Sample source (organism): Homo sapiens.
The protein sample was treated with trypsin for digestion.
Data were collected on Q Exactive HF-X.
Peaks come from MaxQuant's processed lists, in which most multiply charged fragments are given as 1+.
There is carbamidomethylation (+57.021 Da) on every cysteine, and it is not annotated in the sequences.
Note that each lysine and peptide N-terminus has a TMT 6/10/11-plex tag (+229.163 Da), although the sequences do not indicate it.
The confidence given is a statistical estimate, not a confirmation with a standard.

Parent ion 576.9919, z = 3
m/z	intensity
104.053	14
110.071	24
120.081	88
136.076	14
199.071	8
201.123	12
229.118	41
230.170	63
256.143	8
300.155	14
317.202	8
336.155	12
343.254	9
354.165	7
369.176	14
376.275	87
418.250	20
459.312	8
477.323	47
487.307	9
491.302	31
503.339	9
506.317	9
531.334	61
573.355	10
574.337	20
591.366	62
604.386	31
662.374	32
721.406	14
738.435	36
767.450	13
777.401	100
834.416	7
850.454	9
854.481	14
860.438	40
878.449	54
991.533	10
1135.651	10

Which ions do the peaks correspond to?
y(1) (376.275) | y(2) (477.323) | y(3) (591.366) | y(4) (738.435) | b(1) (317.202) | b(2) (418.250) | b(3) (531.334) | b(4) (662.374) | b(5) (777.401) | b(6) (878.449) | b(7) (991.533) | y(2)-H2O (459.312) | y(3)-H2O (573.355) | y(3)-NH3 (574.337) | y(4)-NH3 (721.406) | b(6)-H2O (860.438) | a(3) (503.339) | a(6) (850.454) | immonium M (104.053) | immonium F (120.081) | intact tag (230.170)

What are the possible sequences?
#1 STLMDTLFNTK (confidence 99%)

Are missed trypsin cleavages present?
There are none.